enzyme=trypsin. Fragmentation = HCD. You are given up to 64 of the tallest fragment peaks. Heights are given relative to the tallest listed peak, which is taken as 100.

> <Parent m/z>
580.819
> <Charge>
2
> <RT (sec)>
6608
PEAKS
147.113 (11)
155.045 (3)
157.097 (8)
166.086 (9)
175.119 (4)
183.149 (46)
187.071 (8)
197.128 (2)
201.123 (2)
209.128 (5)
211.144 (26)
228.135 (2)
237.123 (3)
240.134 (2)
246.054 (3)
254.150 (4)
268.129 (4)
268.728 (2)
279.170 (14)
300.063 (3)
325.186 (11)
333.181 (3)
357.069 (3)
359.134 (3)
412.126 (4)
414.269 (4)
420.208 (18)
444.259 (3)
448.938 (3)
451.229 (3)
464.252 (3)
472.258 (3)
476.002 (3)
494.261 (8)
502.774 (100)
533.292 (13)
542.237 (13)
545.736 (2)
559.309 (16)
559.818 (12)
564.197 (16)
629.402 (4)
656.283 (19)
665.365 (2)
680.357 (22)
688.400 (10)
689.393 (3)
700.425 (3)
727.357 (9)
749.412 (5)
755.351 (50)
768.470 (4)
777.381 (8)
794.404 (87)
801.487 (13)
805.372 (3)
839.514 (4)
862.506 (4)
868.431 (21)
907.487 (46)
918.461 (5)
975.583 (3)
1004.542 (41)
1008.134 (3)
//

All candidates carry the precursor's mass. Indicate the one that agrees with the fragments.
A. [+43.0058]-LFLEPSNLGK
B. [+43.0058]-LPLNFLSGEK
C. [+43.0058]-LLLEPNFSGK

[+43.0058]-LPLNFLSGEK, choice B. b and y ions matched: 4 for A, 10 for B and 4 for C.

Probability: 0.99
Peaks accounted for:
- 147.113: y1
- 420.208: y4
- 533.292: y5
- 680.357: y6
- 794.404: y7
- 907.487: y8
- 1004.542: y9
- 502.774: y9++
- 157.097: b1
- 254.150: b2
- 777.381: y7-NH3
- 494.261: y9-NH3++
- 464.252: b4-NH3
- 183.149: PL-CO internal
- 187.071: GE internal
- 201.123: LS internal
- 211.144: PL internal
- 228.135: LN internal
- 325.186: PLN internal
- 472.258: PLNF internal